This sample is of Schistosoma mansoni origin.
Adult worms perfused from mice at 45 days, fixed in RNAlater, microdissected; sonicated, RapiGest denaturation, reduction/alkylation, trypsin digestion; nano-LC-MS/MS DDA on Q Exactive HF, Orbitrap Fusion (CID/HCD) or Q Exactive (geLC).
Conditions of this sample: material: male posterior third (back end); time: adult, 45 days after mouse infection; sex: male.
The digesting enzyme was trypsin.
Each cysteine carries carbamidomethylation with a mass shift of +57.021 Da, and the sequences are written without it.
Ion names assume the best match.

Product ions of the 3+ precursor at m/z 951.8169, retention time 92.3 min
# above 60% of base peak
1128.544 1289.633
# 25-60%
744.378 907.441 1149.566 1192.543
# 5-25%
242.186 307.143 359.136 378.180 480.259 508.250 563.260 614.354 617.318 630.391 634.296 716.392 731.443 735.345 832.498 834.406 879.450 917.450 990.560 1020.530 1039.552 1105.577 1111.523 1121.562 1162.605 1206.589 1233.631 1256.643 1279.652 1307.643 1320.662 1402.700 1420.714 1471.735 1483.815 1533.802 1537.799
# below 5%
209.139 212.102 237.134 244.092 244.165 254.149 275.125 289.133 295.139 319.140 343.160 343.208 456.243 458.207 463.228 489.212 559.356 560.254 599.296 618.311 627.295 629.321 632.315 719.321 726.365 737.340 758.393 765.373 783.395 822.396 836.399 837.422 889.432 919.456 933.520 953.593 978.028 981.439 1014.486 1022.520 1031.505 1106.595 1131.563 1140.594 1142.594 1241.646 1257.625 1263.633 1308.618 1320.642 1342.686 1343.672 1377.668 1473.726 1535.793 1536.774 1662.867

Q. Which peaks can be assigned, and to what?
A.
307.143,y2 +CK
378.180,y3 +A
563.260,y5 +GQ
634.296,y6 +A
735.345,y7 +T
834.406,y8 +V
981.439,y9 +M(+15.99)
1192.543,y11 +PN
1320.642,y12 +K
508.250,b5
744.378,b7 +HV
907.441,b8 +Y
1020.530,b9 +L
1149.566,b10 +E
1206.589,b11 +G
1307.643,b12 +T
1420.714,b13 +L
1533.802,b14 +L
289.133,y2-H2O
489.212,y4-NH3
917.450,y9-CH4SO
1128.544,y11-CH4SO
1256.643,y12-CH4SO
627.295,b6-H2O
726.365,b7-H2O
889.432,b8-H2O
1131.563,b10-H2O
1289.633,b12-H2O
1402.700,b13-H2O
758.393,b14-H2O^2+
480.259,a5
879.450,a8
209.139,int(HV-CO)
212.102,int(PN)
237.134,int(HV)
242.186,int(LK)
275.125,int(HH)
359.136,int(PNM(+15.99))
458.207,int(PNM(+15.99)V)

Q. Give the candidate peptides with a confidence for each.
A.
  ALADHHVYLEGTLLKPNM(+15.99)VTAGQACK (99%)

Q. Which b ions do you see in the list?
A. b5, b7, b8, b9, b10, b11, b12, b13 and b14.

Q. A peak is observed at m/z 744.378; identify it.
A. m/z 744.378 is labelled b7, which refers to the first 7 residues (ALADHHV), charge 1+.

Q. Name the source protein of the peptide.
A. Fructose-bisphosphate aldolase (P53442), residues 216 to 241.

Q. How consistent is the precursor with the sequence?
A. The expected m/z is 951.8177, making the error -0.9 ppm.